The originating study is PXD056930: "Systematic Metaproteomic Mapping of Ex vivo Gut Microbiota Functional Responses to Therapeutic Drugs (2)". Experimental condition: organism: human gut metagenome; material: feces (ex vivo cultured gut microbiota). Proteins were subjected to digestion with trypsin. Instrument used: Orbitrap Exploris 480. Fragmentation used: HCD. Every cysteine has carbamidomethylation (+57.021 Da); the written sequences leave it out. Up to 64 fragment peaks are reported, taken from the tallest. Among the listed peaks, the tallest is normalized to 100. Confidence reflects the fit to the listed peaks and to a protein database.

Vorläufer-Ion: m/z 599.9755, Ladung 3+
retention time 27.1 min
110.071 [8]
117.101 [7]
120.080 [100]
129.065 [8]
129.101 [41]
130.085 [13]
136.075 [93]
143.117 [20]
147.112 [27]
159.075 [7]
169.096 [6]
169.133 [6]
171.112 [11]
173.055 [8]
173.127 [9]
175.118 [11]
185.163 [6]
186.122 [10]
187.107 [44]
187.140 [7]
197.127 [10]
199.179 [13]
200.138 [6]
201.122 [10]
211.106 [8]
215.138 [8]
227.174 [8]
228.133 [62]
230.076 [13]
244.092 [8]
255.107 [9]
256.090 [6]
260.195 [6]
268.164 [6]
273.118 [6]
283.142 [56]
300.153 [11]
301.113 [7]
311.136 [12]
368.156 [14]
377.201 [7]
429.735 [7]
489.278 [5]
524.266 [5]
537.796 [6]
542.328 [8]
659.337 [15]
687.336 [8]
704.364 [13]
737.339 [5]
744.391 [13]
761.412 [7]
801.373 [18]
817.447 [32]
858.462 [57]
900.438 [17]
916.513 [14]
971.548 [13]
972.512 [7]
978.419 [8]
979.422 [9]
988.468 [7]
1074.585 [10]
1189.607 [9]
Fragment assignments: 147.11 is y1, 817.45 is y8, 916.51 is y9, 1074.59 is y11, 537.80 is y11 2+, 1189.61 is y12, 659.34 is y14 2+, 744.39 is y16 2+, 311.14 is b2, 368.16 is b3, 129.10 is y1-H2O, 130.09 is y1-NH3, 283.14 is a2, 129.07 is GA internal, 143.12 is GL-CO internal, 159.08 is GT internal, 169.10 is SV-H2O internal, 171.11 is GL internal, 173.06 is DG internal, 173.13 is TV-CO internal, 187.11 is SV internal, 201.12 is TV internal, 228.13 is GLG internal, 244.09 is GAD internal, 301.11 is GADG internal, 120.08 is imm F, 136.08 is imm Y
Candidates:
#1 FYGLGADGTVGANKNSVK, fairly confident
Theoretical neutral mass: 1796.9057 Da | Share of listed intensity explained: 64%